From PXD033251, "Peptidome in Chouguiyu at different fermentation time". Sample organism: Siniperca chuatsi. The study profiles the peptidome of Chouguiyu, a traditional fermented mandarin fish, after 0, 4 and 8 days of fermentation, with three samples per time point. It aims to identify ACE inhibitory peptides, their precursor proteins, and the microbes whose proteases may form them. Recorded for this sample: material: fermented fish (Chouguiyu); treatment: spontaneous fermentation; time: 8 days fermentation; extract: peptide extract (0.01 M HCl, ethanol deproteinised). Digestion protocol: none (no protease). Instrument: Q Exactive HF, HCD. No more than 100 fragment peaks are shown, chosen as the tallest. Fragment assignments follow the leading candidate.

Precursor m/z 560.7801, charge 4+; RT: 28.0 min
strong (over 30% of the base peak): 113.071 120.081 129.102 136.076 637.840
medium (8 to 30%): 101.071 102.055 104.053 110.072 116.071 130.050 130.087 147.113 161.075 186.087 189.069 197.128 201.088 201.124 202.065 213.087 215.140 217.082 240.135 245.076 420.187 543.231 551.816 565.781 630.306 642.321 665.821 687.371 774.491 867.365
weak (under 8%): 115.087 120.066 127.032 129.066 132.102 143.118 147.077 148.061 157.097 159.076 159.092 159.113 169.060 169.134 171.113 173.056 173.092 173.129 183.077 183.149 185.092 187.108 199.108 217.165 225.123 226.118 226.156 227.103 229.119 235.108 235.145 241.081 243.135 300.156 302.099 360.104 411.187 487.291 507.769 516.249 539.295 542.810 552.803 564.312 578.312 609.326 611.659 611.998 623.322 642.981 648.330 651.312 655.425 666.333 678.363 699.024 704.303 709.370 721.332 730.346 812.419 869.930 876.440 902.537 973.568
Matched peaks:
y1 +T 120.07
y7 774.49
y8 +Q 902.54
y9 +A 973.57
y9^2+ 487.29
y10^2+ +E 551.82
y11^2+ +D 609.33
y12^2+ +G 637.84
y13^2+ +V 687.37
y15^2+ +SY 812.42
y16^2+ +D 869.93
b2 +GM 189.07
b7 704.30
b8 +Y 867.37
y1-18 102.06
y2-18 215.14
y10-18^2+ 542.81
y13-18^2+ 678.36
a2 161.08
int GDE 302.10
immonium Q 101.07
immonium M 104.05
immonium Y 136.08
Best match: GMGQKDSYVGDEAQSKRGILT [confident, 99%]
Modified residues: none | Chemical formula: C93H154N28O34S | Error: +0.4 ppm | Share of listed intensity explained: 30% | Neutral mass: 2239.091 Da